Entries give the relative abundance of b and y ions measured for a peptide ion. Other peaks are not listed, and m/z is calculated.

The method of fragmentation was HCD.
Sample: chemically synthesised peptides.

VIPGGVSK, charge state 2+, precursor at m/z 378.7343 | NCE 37
147.113 280 y1
213.160 150 b2
234.145 869 y2
272.658 350 y6 2+
333.213 110 y3
390.235 260 y4
447.256 919 y5
544.309 999 y6

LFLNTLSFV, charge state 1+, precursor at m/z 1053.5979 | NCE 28
261.160 949 b2
265.155 500 y2
352.187 140 y3
374.244 579 b3
465.271 100 y4
488.287 240 b4
589.334 999 b5
702.419 290 b6
789.451 180 b7
936.519 180 b8

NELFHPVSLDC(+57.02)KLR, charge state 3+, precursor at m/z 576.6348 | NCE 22
244.093 464 b2
288.668 178 y4 2+
357.177 214 b3
504.245 36 b4
544.300 285 y9 2+
576.788 500 b10 2+
612.830 357 y10 2+
641.304 71 b5
686.364 606 y11 2+
691.356 71 y5
742.906 999 y12 2+
807.427 107 y13 2+
1087.593 107 y9
1152.568 36 b10

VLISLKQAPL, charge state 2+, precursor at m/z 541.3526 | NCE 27
132.102 70 y1
213.160 899 b2
229.155 999 y2
300.192 100 y3
326.244 130 b3
413.276 70 b4
427.279 50 b8 2+
428.250 30 y4
435.276 200 y8 2+
526.360 30 b5
556.345 170 y5
669.429 180 y6
756.461 839 y7
782.513 100 b7
853.551 669 b8
869.545 889 y8
982.630 70 y9

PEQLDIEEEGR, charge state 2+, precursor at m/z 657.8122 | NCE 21
227.103 859 b2
232.140 170 y2
355.161 749 b3
361.183 140 y3
468.245 450 b4
490.226 210 y4
544.765 230 y9 2+
583.272 470 b5
609.286 70 y10 2+
619.268 709 y5
696.356 230 b6
732.352 509 y6
825.399 130 b7
847.379 999 y7
954.441 60 b8
960.463 809 y8
1083.484 70 b9
1088.522 999 y9
1217.564 210 y10

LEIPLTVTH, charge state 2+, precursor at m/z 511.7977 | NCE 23
156.077 10 y1
243.134 819 b2
257.124 20 y2
334.192 160 y6 2+
356.218 270 b3
390.734 240 y7 2+
457.241 20 y4
570.325 20 y5
667.377 999 y6
780.461 200 y7
909.504 20 y8

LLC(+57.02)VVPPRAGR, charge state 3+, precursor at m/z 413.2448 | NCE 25
227.175 60 b2
327.196 140 y6 2+
376.730 120 y7 2+
387.206 20 b3
426.264 190 y8 2+
506.279 999 y9 2+
562.821 140 y10 2+
653.384 30 y6

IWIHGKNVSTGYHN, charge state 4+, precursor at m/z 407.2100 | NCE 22
442.890 285 y12 3+
490.204 428 y4
504.916 999 y13 3+
591.252 428 y5
607.289 285 y11 2+